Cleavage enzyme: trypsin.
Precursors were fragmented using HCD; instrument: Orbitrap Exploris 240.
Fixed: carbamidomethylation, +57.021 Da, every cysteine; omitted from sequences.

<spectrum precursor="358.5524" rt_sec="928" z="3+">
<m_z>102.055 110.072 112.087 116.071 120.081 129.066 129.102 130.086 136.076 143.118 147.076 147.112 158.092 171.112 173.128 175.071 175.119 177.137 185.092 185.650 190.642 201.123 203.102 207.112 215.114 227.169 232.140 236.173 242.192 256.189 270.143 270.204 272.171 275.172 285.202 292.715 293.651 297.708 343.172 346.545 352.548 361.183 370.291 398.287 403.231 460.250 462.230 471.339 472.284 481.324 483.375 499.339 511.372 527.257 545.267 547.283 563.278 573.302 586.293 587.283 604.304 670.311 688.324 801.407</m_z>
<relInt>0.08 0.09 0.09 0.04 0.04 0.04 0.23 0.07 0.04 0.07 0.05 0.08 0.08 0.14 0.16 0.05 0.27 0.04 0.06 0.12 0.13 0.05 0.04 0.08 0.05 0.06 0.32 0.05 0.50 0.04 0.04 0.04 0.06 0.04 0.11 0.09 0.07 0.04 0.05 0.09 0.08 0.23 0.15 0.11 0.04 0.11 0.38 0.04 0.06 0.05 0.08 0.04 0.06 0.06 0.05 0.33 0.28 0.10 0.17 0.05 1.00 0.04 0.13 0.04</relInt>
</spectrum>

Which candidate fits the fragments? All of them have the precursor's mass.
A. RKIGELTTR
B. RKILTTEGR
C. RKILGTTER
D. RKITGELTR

B = RKILTTEGR. Per candidate, the matched b and y ions number 3 for A, 9 for B, 6 for C and 4 for D.

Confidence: firm, 99%
Fragment assignments:
175.119 y1
232.140 y2
361.183 y3
462.230 y4
563.278 y5
285.202 b2
398.287 b3
511.372 b4
256.189 b4^2
158.092 y1-NH3
215.114 y2-NH3
343.172 y3-H2O
545.267 y5-H2O
190.642 b3-H2O^2
297.708 b5-H2O^2
370.291 a3
483.375 a4
352.548 prec-H2O^3
102.055 imm E
112.087 imm R-NH3